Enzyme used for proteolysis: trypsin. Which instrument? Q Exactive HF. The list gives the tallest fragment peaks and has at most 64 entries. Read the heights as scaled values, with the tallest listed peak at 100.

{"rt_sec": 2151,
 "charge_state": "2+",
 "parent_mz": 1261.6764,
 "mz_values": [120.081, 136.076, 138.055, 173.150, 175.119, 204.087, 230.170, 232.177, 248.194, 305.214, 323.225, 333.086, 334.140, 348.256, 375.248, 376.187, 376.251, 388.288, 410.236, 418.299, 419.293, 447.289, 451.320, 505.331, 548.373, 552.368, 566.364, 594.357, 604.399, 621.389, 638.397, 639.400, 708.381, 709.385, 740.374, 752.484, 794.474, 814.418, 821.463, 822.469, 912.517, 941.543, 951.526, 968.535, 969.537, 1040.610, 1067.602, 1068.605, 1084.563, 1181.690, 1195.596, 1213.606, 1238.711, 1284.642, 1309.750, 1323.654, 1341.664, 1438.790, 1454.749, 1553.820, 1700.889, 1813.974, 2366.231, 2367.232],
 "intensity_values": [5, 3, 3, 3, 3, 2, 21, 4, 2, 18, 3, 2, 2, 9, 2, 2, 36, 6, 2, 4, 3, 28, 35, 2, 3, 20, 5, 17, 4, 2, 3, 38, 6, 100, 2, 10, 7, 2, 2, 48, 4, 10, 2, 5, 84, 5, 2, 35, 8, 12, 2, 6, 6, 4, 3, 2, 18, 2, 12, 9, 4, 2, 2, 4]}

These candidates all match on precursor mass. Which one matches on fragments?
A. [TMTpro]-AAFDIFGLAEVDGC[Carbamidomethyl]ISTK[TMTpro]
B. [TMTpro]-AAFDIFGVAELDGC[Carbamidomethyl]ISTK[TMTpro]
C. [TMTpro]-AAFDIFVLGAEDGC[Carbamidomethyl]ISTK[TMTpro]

Answer C: [TMTpro]-AAFDIFVLGAEDGC[Carbamidomethyl]ISTK[TMTpro]. Matched b and y ion counts: 16 for A, 16 for B and 24 for C.

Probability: 0.99
Explained peaks: 451.320 = y1+, 552.368 = y2+, 639.400 = y3+, 752.484 = y4+, 912.517 = y5+, 1084.563 = y7+, 1213.606 = y8+, 1284.642 = y9+, 1341.664 = y10+, 1454.749 = y11+, 1700.889 = y13+, 1813.974 = y14+, 376.251 = b1+, 447.289 = b2+, 594.357 = b3+, 709.385 = b4+, 822.469 = b5+, 969.537 = b6+, 1068.605 = b7+, 1181.690 = b8+, 1238.711 = b9+, 1309.750 = b10+, 1438.790 = b11+, 1553.820 = b12+, 621.389 = y3-H2O+, 1195.596 = y8-H2O+, 1323.654 = y10-H2O+, 951.526 = b6-H2O+, 348.256 = a1+, 419.293 = a2+, 566.364 = a3+, 794.474 = a5+, 941.543 = a6+, 1040.610 = a7+, 333.086 = int DGC[Carbamidomethyl], 334.140 = int AFD, 376.187 = int FDI, 120.081 = Imm-F, 305.214 = intact tag